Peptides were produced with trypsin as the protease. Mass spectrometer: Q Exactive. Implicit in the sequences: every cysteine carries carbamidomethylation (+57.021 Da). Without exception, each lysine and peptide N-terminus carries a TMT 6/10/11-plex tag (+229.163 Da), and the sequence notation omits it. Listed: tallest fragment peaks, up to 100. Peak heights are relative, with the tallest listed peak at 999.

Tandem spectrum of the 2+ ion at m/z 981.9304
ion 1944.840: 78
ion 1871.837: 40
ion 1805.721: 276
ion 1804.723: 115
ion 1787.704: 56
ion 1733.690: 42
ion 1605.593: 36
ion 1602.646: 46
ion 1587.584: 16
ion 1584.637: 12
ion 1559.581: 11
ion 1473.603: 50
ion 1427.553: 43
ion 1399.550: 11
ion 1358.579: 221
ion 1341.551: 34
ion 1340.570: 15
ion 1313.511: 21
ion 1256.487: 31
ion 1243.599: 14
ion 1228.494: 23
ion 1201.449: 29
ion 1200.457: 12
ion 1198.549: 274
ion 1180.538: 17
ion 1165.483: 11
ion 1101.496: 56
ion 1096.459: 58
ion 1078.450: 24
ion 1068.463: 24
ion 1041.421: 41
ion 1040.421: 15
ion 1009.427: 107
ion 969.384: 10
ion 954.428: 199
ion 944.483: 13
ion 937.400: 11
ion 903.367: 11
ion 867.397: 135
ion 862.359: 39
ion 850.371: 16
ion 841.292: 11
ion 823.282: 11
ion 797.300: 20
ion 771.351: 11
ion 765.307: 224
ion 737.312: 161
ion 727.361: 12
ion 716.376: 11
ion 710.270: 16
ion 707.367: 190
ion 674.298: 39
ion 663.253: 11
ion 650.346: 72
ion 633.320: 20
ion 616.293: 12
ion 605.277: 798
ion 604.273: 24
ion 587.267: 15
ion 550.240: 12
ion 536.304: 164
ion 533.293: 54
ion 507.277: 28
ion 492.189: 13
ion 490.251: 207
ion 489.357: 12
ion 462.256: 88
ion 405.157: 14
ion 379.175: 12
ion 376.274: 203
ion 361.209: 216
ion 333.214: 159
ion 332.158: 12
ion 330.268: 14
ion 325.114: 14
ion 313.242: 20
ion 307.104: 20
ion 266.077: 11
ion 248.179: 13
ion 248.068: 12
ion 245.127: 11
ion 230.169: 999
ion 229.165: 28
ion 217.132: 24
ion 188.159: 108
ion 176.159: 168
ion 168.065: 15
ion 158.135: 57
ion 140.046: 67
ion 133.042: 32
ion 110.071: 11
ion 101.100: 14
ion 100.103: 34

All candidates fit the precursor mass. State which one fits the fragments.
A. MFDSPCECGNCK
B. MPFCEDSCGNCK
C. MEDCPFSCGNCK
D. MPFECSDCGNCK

It is C, MEDCPFSCGNCK. Matching the b and y ions to the spectrum gives 13 for A, 14 for B, 23 for C and 12 for D.

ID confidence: 0.99
Labelled peaks: 133.042 [imm(C(cam))], 217.132 [PF-CO internal], 230.169 [cleaved tag], 245.127 [PF internal], 248.068 [SC internal], 332.158 [PFS internal], 333.214 [a1], 361.209 [b1], 376.274 [y1], 405.157 [CPF internal], 462.256 [a2], 490.251 [b2], 492.189 [CPFS internal], 536.304 [y2], 587.267 [b3-H2O], 605.277 [b3], 633.320 [y3-NH3], 650.346 [y3], 663.253 [PFSCGN internal], 707.367 [y4], 737.312 [y10++], 765.307 [b4], 850.371 [y5-NH3], 862.359 [b5], 867.397 [y5], 937.400 [y6-NH3], 954.428 [y6], 1009.427 [b6], 1068.463 [a7], 1078.450 [b7-H2O], 1096.459 [b7], 1101.496 [y7], 1180.538 [y8-H2O], 1198.549 [y8], 1228.494 [a8], 1256.487 [b8], 1313.511 [b9], 1340.570 [y9-H2O], 1341.551 [y9-NH3], 1358.579 [y9], 1399.550 [a10], 1427.553 [b10], 1473.603 [y10], 1559.581 [a11], 1584.637 [y11-H2O], 1587.584 [b11], 1602.646 [y11]